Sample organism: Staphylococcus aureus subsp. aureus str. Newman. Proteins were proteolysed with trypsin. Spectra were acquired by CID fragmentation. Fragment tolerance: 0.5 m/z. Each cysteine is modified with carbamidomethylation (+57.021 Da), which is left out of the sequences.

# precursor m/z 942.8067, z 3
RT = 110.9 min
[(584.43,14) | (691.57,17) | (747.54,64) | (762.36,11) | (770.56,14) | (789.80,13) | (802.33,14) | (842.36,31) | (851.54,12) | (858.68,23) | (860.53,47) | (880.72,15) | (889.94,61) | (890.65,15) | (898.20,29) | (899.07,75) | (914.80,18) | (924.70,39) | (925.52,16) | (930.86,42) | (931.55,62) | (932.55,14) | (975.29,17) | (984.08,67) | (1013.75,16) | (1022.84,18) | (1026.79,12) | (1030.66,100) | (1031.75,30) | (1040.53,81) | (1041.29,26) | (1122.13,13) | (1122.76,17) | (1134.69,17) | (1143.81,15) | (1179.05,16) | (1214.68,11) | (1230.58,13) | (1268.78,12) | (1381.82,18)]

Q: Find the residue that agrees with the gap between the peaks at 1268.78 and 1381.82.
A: Taking the difference yields 113.04, in agreement with leucine or isoleucine (L/I), residue mass 113.08.

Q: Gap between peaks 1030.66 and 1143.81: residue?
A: Gap: 113.15 | Match: leucine or isoleucine (L/I) | Residue mass: 113.08

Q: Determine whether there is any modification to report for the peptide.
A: Yes, namely a heavy SILAC label on K2 and a heavy SILAC label on R26.

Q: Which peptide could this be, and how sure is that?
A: DK[Label:13C(6)15N(2)]EGHIYQDSSIGTGSIVAIYNAVDR[Label:13C(6)15N(4)], 0.99

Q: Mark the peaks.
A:
584.43  y(5)
691.57  b(12)++
747.54  y(6)
770.56  b(14)++
842.36  b(16)++
851.54  b(7)
860.53  y(7)
899.07  b(17)++
924.70  y(18)++
931.55  y(8)
932.55  y(8) isotope
975.29  b(19)-H2O++
984.08  b(19)++
1030.66  y(9)
1031.75  y(9) isotope
1040.53  b(20)++
1122.13  b(21)++
1143.81  y(10)
1179.05  b(22)++
1214.68  b(23)++ or y(23)-H2O++
1268.78  b(11)
1381.82  b(12)

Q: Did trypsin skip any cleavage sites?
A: None.

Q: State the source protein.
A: 2-isopropylmalate synthase (leuA, A6QIQ3), residues 413 to 438.